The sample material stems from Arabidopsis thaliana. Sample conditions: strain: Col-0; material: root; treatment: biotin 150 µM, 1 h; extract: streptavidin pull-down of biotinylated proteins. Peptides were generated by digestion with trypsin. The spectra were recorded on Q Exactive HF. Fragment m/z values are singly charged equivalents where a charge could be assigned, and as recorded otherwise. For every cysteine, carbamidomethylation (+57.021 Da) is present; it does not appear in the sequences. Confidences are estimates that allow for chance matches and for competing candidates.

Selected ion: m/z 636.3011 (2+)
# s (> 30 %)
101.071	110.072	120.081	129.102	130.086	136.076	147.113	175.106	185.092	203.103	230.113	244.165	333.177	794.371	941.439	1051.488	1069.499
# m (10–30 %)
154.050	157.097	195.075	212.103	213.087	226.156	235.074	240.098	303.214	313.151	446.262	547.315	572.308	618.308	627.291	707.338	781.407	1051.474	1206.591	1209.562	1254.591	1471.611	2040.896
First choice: SM[Oxidation]QQFTDSLAK [probable]
Elemental formula: C53H86N14O20S
Precursor error: +1.0 ppm
Matched intensity: 21%
Bonds covered: 3 of 10
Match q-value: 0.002
Identified fragments:
| m/z | ion |
|---|---|
| 101.071 | Q immonium |
| 120.081 | F immonium |
| 129.102 | y1-H2O |
| 130.086 | y1-NH3 |
| 147.113 | y1 |
| 235.074 | b2 |
| 627.291 | precursor-H2O^2+ |
| 781.407 | y7 |